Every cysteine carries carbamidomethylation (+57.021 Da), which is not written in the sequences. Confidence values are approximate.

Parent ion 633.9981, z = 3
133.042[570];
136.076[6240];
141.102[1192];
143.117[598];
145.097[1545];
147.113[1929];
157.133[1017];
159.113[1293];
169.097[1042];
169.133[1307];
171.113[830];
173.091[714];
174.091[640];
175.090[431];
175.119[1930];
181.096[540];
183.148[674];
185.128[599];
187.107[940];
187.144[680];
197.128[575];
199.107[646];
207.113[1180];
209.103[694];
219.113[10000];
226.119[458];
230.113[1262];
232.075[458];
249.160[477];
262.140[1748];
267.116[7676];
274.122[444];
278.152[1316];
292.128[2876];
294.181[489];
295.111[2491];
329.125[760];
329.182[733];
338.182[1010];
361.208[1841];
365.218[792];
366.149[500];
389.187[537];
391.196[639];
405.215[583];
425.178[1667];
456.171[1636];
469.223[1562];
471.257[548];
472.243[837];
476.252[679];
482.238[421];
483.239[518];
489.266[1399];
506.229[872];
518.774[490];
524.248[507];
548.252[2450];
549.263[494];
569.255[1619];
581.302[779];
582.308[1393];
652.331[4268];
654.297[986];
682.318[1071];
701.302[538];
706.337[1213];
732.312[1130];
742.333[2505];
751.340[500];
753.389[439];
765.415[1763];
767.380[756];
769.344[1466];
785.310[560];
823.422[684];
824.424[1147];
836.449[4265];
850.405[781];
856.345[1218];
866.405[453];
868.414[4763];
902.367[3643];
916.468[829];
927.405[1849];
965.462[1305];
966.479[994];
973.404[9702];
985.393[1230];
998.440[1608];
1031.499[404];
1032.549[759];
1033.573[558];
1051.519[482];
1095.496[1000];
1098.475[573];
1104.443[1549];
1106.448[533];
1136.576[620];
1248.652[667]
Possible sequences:
- VSSAVHATDPVAIYQVDK - 0.99
Modifications: none
Calculated monoisotopic mass: 1898.9738 Da
Mass error: -0.7 ppm
Intensity explained: 26%
Bonds covered: 12 of 17
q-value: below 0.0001
Taxon: Glycine max
Neutral mass: 1898.972 Da
Fragment annotation: y1 = 147.11, y2 = 262.14, y3 = 361.21, y4 = 489.27, y6 = 765.42, y7 = 836.45, b2 = 187.11, b6 = 581.30, b8 = 753.39, b9 = 868.41, b10 = 965.46, b10^2 = 483.24, b13 = 1248.65, y4-18 = 471.26, y4-17 = 472.24, b2-18 = 169.10, b9-18 = 850.41, a2 = 159.11, int YQV = 391.20, int IYQ = 405.22, int HATD = 425.18, int AIYQ = 476.25, immonium Y = 136.08
Probable co-eluting peptide: YMACCLMYR (2+, m/z 634.26): y1 = 175.12, b2 = 295.11, y2 = 338.18, b3 = 366.15, y3 = 469.22, y4 = 582.31, y5 = 742.33, y6 = 902.37, y7 = 973.40, y8 = 1104.44

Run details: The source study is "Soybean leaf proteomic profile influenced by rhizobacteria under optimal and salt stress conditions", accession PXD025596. Sample source (organism): Glycine max. Experimental condition: material: leaf; setting: growth chamber, vermiculite; time: 28 days after planting. Cleaved with trypsin. Acquisition instrument: Q Exactive HF.